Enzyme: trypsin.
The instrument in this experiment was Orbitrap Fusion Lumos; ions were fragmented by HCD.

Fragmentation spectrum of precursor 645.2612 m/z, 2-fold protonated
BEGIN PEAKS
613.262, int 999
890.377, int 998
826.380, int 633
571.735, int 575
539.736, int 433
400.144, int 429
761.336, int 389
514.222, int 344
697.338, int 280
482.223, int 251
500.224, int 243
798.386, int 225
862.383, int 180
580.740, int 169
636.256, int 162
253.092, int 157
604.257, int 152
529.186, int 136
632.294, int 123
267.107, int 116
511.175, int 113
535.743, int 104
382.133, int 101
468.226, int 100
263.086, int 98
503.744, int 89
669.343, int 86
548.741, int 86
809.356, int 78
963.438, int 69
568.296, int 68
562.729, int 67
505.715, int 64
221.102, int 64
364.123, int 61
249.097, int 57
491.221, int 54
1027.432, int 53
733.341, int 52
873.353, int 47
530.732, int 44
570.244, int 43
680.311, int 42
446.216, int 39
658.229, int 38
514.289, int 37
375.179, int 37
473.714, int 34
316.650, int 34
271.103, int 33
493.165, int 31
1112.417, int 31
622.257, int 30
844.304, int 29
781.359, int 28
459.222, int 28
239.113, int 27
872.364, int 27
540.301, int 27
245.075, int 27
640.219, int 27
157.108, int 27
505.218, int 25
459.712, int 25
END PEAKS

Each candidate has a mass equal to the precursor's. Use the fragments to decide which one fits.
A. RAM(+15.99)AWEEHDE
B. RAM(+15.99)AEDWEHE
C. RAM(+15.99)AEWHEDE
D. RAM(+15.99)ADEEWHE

A = RAM(+15.99)AWEEHDE.

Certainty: 0.99
Assigned peaks:
239.113  int EH-28
245.075  y2-18
249.097  int EH-18
253.092  int HD
263.086  y2
267.107  int EH
316.650  b5^2
375.179  b3
382.133  y3-18
400.144  y3
446.216  b4
505.218  b8-18^2
511.175  y4-18
514.222  b8^2
529.186  y4
562.729  b9-18^2
568.296  b5-64
571.735  b9^2
613.262  p-64^2
632.294  b5
636.256  p-18^2
640.219  y5-18
658.229  y5
697.338  b6-64
733.341  a6
761.336  b6
826.380  b7-64
844.304  y6
862.383  a7
872.364  b7-18
873.353  b7-17
890.377  b7
963.438  b8-64
1027.432  b8